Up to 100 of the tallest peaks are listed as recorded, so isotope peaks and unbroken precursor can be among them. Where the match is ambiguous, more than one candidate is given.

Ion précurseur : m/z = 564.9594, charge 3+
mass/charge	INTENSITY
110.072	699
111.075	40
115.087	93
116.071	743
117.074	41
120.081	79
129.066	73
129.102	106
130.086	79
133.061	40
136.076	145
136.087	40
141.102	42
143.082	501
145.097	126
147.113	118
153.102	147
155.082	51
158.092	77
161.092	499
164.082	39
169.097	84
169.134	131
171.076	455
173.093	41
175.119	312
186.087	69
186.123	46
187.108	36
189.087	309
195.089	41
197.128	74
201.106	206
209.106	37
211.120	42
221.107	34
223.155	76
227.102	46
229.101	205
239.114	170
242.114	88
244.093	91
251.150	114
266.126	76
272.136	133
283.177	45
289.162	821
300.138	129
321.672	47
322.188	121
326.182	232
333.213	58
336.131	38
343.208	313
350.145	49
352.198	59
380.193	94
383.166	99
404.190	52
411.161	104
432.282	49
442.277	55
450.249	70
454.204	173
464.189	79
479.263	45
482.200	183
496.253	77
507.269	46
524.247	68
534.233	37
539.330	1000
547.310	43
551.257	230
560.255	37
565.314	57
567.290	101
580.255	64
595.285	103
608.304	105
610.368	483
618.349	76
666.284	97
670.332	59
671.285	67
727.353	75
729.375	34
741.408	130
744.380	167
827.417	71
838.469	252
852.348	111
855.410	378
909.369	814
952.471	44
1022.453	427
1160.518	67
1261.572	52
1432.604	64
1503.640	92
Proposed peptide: LAHQGYGQPMAPVPAR, almost certain
Mods: none
Elemental formula: C75H117N23O20S
Explained intensity: 31%
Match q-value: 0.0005
Neutral mass: 1691.856 Da
Residues whose order the peaks leave open: L1-H3, P14-A15
Fragment annotation: y1 175.119; y3 343.208; y4 442.277; y5 539.330; y6 610.368; y7 741.408; y8 838.469; b3 322.188; b4 450.249; b5 507.269; b6 670.332; b7 727.353; b8 855.410; b9 952.471; y1-NH3 158.092; y3-NH3 326.182; a8 827.417; int PMA 300.138; immonium H 110.072; immonium Y 136.076; immonium H isotope 111.075

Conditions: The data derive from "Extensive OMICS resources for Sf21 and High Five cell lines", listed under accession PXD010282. The study covers Spodoptera frugiperda and Trichoplusia ni. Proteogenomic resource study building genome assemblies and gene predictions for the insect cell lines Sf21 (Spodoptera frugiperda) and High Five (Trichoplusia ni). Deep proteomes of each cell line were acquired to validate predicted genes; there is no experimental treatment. Digested with trypsin. The peak lists were processed by MaxQuant, which moves fragments of known charge to their 1+ m/z.